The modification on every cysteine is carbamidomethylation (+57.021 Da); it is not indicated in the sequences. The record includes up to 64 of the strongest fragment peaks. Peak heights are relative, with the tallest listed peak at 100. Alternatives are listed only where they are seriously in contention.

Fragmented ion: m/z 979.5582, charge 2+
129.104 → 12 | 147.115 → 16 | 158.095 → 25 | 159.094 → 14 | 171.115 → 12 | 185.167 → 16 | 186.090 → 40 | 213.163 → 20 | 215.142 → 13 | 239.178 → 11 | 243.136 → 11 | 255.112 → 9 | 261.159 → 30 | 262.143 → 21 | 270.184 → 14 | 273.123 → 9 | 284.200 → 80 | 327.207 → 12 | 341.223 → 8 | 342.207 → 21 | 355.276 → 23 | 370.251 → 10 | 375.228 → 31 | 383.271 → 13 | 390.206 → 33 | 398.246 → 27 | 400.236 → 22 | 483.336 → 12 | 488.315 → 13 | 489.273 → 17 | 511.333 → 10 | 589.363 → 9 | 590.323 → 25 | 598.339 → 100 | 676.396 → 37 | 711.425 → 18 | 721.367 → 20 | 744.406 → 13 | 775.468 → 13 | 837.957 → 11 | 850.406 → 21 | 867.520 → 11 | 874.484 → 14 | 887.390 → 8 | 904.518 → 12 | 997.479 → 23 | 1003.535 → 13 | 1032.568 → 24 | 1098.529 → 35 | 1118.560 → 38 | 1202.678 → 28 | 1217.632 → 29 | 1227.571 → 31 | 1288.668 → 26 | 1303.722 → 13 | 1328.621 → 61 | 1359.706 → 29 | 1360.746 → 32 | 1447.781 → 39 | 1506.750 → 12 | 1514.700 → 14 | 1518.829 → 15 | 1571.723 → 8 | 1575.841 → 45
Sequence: IGIVGASGTGIQEVSTIIDK (0.85); IGIVGASGTGIQEVSTLIDK (0.15)
The I/L forms fit the peaks equally well.
Chemical formula: C85H148N22O30; Calculated mass: 1957.0732 Da; Explained intensity: 41%
Fragment annotation (top candidate): 129.104 is y1-18 | 147.115 is y1 | 171.115 is b2 | 262.143 is y2 | 270.184 is int GIV | 273.123 is int GASG | 284.200 is b3 | 327.207 is int GIVG | 341.223 is int IVGA | 342.207 is int IID | 355.276 is a4 | 375.228 is y3 | 383.271 is b4 | 483.336 is a6 | 488.315 is y4 | 511.333 is b6 | 589.363 is y5 | 676.396 is y6 | 775.468 is y7 | 837.957 is y17^2+ | 904.518 is y8 | 1032.568 is y9 | 1202.678 is y11 | 1303.722 is y12 | 1360.746 is y13 | 1447.781 is y14 | 1518.829 is y15 | 1575.841 is y16

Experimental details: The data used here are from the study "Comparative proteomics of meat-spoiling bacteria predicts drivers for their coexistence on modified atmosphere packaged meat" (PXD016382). Recorded for this sample: material: bacterial cells; medium: meat simulation medium; time: exponential growth phase. Proteins were cut into peptides with trypsin. Fragmentation by HCD; spectra measured on Q Exactive HF-X.